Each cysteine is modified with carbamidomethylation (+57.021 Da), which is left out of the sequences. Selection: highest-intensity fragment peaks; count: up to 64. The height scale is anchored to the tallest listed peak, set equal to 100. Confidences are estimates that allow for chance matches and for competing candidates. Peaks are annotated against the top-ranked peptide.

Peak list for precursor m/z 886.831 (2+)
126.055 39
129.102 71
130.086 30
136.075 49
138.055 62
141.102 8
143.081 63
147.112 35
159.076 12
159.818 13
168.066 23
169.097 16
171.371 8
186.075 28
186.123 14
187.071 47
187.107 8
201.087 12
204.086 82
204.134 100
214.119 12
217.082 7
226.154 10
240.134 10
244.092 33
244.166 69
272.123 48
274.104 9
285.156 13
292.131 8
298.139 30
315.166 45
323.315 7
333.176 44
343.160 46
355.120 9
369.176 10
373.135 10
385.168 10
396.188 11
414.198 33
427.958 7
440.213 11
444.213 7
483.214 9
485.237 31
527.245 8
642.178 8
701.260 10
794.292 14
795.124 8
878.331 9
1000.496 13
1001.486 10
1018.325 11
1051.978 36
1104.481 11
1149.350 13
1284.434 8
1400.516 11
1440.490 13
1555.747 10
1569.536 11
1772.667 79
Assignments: -
Peptide matches: unknown
Measured neutral mass: 1771.647 Da

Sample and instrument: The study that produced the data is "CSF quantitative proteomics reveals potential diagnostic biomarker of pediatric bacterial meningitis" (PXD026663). Sample from Homo sapiens. Sample details: material: cerebrospinal fluid. Proteolysis: trypsin. The measurements were made on Q Exactive. Fragment peaks have been charge-reduced to 1+ wherever their charge could be determined.